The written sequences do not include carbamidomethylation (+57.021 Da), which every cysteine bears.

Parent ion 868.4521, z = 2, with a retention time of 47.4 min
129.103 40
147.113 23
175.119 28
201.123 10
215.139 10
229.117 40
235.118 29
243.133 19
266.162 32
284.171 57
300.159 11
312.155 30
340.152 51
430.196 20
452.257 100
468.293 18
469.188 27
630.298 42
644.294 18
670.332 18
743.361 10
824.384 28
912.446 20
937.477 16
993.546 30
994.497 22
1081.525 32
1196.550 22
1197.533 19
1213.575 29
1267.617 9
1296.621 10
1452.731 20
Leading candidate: KGEDDVVTSSHLAIHK (prob. 0.90)
Modifications: none; Chemical formula: C74H122N22O26; Calculated monoisotopic mass: 1734.8901 Da; Cleavages seen: 7 of 15; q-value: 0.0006; Observed mass: 1734.890 Da; Residues the ladder does not order: K1-D4, D5-V6, T8-L12
Identified fragments:
147.113,y1
284.171,y2
468.293,y4
993.546,y9
430.196,b4
644.294,b6
743.361,b7
670.332,b13²⁺
1452.731,b14
129.103,y1-H2O
266.162,y2-H2O

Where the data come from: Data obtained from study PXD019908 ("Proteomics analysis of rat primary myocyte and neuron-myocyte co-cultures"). The sample was taken from Rattus norvegicus. Recorded for this sample: material: neonatal cardiomyocyte and sympathetic neuron co-culture cells; treatment: co-culture with sympathetic stellate neurons. Cleaved with trypsin. For these measurements the instrument was Q Exactive.